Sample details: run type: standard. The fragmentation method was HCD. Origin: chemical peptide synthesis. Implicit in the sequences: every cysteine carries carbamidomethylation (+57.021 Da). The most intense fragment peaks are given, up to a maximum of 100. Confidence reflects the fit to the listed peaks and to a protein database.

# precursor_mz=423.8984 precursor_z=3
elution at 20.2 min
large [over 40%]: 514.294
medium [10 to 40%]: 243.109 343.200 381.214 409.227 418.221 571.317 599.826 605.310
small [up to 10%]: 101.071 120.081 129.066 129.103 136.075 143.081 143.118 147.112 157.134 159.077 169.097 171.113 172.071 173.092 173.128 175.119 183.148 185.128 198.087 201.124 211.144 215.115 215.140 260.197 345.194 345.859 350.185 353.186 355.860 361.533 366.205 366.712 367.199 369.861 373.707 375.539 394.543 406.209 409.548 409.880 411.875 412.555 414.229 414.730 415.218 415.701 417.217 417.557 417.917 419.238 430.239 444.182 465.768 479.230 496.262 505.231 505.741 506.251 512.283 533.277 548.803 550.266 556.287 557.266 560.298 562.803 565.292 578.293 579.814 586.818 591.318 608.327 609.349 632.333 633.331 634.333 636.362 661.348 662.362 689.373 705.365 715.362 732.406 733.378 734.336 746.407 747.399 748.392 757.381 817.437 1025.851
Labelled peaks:
175.119	y1
409.227	y3
496.262	y4
609.349	y5
746.407	y6
373.707	y6^2+
817.437	y7
465.768	y8^2+
514.294	y9^2+
343.200	y9^3+
571.317	y10^2+
381.214	y10^3+
599.826	y11^2+
129.066	b2
243.109	b3
661.348	b7
562.803	y10-17^2+
591.318	y11-17^2+
101.071	a2
215.115	a3
418.221	p-17^3+
157.134	int. IA-28
172.071	int. GN
173.128	int. IS-28
183.148	int. PI-28
185.128	int. IA
201.124	int. IS
211.144	int. PI
419.238	int. PIAH
ID: AGNPIAHISPHR 99%
Error: -0.3 ppm
Bond coverage: 10 of 11
Measured neutral mass: 1268.673 Da